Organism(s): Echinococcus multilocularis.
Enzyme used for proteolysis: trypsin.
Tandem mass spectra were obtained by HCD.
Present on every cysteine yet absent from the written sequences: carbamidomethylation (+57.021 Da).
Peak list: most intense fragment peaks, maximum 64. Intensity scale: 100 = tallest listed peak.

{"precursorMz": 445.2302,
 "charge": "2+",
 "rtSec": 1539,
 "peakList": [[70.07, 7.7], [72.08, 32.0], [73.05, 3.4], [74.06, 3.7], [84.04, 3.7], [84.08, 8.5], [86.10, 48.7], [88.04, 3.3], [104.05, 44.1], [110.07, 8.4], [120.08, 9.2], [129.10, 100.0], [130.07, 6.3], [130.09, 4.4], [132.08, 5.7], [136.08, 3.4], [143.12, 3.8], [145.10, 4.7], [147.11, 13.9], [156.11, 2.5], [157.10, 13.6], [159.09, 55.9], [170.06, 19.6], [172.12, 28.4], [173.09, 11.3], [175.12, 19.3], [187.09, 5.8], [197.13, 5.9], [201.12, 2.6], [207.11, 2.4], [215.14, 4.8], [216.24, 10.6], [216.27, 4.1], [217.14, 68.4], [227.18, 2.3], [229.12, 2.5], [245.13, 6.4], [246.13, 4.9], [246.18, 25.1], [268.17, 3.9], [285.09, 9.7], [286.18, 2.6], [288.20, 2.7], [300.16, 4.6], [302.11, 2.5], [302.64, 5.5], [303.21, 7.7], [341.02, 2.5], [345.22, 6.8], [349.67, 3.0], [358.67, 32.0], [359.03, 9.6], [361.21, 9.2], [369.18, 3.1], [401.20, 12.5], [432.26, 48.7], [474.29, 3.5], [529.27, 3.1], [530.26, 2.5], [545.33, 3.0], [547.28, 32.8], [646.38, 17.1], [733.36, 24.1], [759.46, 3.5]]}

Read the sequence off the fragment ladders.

The precursor, m/z 445.2302 with charge state 2+, has neutral mass 888.446 Da.

y ladder as read from the C-terminus, with water plus a proton (19.018) as the base:
y1 175.12: +156.10 = R
y2 288.20: +113.08 = L/I
y3 345.22: +57.02 = G
y4 432.26: +87.04 = S
y5 547.28: +115.02 = D
y6 733.36: +186.08 = W
The gap from the last y ion to the whole peptide (MH+) is 156.09, which corresponds to maybe R, or G + V; order not shown

That gives <gap 156.09>WDSGLR; these steps do not settle the rest. L stands for leucine or isoleucine, which have the same mass.

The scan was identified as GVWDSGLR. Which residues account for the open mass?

- GV: calculated 156.090, observed 156.09
Total: 888.445 Da calculated, 888.446 Da from the precursor.

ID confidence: high
Fragment assignments: {"175.12": "y1+", "288.20": "y2+", "345.22": "y3+", "432.26": "y4+", "547.28": "y5+", "733.36": "y6+", "157.10": "b2+", "529.27": "y5-H2O+", "530.26": "y5-NH3+", "358.67": "y6-NH3++", "129.10": "a2+", "302.11": "internal WD", "72.08": "imm. V", "86.10": "imm. L/I", "88.04": "imm. D", "159.09": "imm. W"}
Probable co-eluting peptide: MLTAIDVK, 2+, precursor 445.75. Ions: y1+ 147.11, b2+ 245.13, y2+ 246.18, y3+ 361.21, y4+ 474.29, y5+ 545.33, y6+ 646.38, y7+ 759.46